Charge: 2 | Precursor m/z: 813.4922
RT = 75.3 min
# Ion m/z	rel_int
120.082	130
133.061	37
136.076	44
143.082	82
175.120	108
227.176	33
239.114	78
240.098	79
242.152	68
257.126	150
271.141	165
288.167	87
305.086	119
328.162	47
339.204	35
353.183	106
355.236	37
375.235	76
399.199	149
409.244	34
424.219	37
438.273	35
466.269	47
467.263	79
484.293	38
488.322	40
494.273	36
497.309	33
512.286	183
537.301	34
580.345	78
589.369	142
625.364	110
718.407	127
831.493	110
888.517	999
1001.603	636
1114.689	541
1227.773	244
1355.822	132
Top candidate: AAQQLLLGLETLSLR
Estimated confidence: 99%
Calculated mass: 1624.9512 Da
Mass error: +11.5 ppm
Share of listed intensity explained: 80%
Cleavages seen: 12 of 14
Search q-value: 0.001
Source protein: O-acetylhomoserine aminocarboxypropyltransferase (SMACR_02379, A0A8S8ZSU4)
Location: 279-293
Organism: Sordaria macrospora
Residues the ladder does not order: S13-L14
Peaks accounted for: {"143.082": "b2", "175.120": "y1", "227.176": "LL internal", "242.152": "QL internal", "257.126": "QQ internal", "271.141": "b3", "328.162": "AQQ internal", "355.236": "QLL internal", "375.235": "y3", "399.199": "b4", "484.293": "a5", "488.322": "y4", "494.273": "b5-H2O", "512.286": "b5", "589.369": "y5", "625.364": "b6", "718.407": "y6", "831.493": "y7", "888.517": "y8", "1001.603": "y9", "1114.689": "y10", "1227.773": "y11", "1355.822": "y12"}

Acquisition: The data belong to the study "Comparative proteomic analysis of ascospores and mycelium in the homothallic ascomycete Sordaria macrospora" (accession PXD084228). Origin (species): Sordaria macrospora. Conditions of this sample: genotype: wild type; medium: SWG medium. Digestion was done with trypsin. Mass spectrometer Q Exactive HF, fragmentation HCD.